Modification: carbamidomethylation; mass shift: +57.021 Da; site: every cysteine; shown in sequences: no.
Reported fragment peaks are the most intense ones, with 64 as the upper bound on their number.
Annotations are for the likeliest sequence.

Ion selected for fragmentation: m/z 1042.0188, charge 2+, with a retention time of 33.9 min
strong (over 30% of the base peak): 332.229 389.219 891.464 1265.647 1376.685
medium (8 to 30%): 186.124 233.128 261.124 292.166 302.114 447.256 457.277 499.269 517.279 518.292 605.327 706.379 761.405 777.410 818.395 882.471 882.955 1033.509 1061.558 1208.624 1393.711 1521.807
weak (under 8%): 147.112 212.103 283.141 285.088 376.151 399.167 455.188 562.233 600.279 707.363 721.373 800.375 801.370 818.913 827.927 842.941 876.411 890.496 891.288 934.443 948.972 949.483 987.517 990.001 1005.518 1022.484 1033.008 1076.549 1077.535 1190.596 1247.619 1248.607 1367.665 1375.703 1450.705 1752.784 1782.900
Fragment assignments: 147.112 y1; 332.229 y3; 447.256 y4; 518.292 y5; 605.327 y6; 706.379 y7; 777.410 y8; 890.496 y9; 1061.558 y11; 1208.624 y12; 1265.647 y13; 1393.711 y14; 1521.807 y15; 761.405 y15^2+; 842.941 y16^2+; 891.464 y17^2+; 948.972 y18^2+; 302.114 b2; 399.167 b3; 562.233 b4; 818.395 b6; 1022.484 b8; 876.411 b16^2+; 987.517 y10-NH3; 1247.619 y13-H2O; 1248.607 y13-NH3; 1375.703 y14-H2O; 1376.685 y14-NH3; 882.471 y17-H2O^2+; 882.955 y17-NH3^2+; 800.375 b6-H2O; 801.370 b6-NH3; 1033.008 parent-H2O^2+; 1033.509 parent-NH3^2+; 186.124 internal GK; 233.128 internal PY-CO; 261.124 internal PY; 292.166 internal YK; 376.151 internal DPY; 389.219 internal PYK; 517.279 internal PYKQ; 721.373 internal PYKQGF
Likeliest peptide: WDPYKQGFGNIATSADGKK (99%)
Molecular formula: C94H139N25O29
Theoretical neutral mass: 2082.0171 Da
Precursor error: +2.9 ppm
Explained intensity: 82%
Cleavages seen: 16 of 18
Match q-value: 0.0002
Precursor neutral mass: 2082.023 Da
Order not fixed by the main ion series: G9-N10, G17-K18

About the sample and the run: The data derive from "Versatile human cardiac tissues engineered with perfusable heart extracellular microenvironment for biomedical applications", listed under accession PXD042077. Sample from Sus scrofa domesticus. Porcine hearts decellularized and processed to ECM hydrogel; bottom-up proteomics digestion; LC-MS/MS on Q Exactive HF. The sample: material: decellularized heart extracellular matrix hydrogel. Protein digestion was performed with trypsin. The spectra come from Q Exactive HF, and fragmentation was by HCD.